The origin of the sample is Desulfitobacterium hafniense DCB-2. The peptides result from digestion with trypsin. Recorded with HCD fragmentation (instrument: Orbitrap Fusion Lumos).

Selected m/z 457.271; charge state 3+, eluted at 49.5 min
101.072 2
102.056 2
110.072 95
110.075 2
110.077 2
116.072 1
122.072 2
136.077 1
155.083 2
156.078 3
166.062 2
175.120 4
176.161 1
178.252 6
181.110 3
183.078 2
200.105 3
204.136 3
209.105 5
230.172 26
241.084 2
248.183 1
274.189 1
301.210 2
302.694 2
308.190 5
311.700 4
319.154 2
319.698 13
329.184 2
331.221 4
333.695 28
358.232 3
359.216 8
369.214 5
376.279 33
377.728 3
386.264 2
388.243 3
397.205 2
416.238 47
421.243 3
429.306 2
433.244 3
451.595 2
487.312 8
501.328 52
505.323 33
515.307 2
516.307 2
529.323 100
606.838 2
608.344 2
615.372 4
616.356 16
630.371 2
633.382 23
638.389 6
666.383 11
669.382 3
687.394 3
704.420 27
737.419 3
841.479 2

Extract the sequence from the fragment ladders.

In neutral form, the 3+ precursor at m/z 457.271 has a mass of 1368.791 Da.

y fragments, read from the C-terminus, starting with one water and one proton (19.018):
y1 376.279: +357.261 = K(+229.16)
y2 505.323: +129.044 = tentatively E
y3 633.382: +128.059 = Q
y4 704.420: +71.038 = A
y5 841.479: +137.059 = H
From the final y ion to the whole peptide (MH+): 528.32 = a gap, perhaps L/I + W, after taking off the terminal +229.16

b ladder as read from the N-terminus, with a proton (1.007) as the base:
b1 359.216: +358.209 = E with the terminal +229.16
b2 416.238: +57.022 = G
b3 529.323: +113.085 = L/I
b4 666.383: +137.060 = H
b5 737.419: +71.036 = A
Last b -> MH+ - H2O (whole peptide): 614.37 = a stretch of undetermined residues

Partial sequence: (tmt)-EGLHAQ[129.044 Da]K(tmt). Each L may be isoleucine.

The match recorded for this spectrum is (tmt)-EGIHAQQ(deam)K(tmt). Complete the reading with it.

Q(deam) weighs 129.043, for the gap of 129.044.
Total: 1368.777 Da calculated, 1368.791 Da from the precursor.

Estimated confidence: 99%
Ion assignments:
101.072 immonium Q
102.056 immonium E
110.072 immonium H
181.110 HA-CO internal
200.105 AQ internal
209.105 HA internal
230.172 tag ion
331.221 a1
333.695 b4 2+
359.216 b1
369.214 b5 2+
376.279 y1
388.243 a2
416.238 b2
421.243 y5 2+
433.244 b6 2+
451.595 p-NH3 3+
487.312 y2-H2O
501.328 a3
505.323 y2
529.323 b3
615.372 y3-H2O
616.356 y3-NH3
633.382 y3
638.389 a4
666.383 b4
687.394 y4-NH3
704.420 y4
737.419 b5
841.479 y5